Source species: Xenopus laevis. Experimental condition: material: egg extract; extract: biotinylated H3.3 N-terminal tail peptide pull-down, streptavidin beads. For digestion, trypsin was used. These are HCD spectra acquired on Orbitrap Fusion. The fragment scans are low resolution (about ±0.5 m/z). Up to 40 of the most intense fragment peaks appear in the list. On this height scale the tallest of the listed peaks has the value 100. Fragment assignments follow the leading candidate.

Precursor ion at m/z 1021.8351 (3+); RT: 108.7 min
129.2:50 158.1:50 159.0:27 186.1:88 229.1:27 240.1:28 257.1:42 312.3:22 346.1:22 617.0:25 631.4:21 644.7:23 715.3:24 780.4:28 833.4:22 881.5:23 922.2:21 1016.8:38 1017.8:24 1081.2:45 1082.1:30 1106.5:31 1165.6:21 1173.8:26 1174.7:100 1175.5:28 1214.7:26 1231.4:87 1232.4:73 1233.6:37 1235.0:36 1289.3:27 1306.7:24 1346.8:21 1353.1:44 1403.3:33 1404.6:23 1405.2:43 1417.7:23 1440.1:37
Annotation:
- 186.1: b2
- 1231.4: y22^2
- 158.1: a2
- 129.2: y1-H2O or b3^2
- 257.1: b3
- 1233.6: y11
- 1440.1: y26^2
- 240.1: b3-NH3
- 229.1: a3
- 1289.3: y23^2
- 1306.7: b25-H2O^2
- 715.3: b7
- 1404.6: y25^2
- 881.5: y7
Sequence: NAATEDLWESLEQASGKPIAAVM[+15.9949]NSWTK
Probability: 90%
Formula: C133H207N35O46S; Theoretical neutral mass: 3062.4655 Da; Precursor error: +5.9 ppm; Matched intensity: 40%; From protein: Aminopeptidase (LOC733291, A4IFW8); Residues: 468-495; Organism: Xenopus laevis; Observed mass: 3062.483 Da; Order not shown by the fragments: N1-A2, T4-E5, W8-K17, P18-A21, V22-K28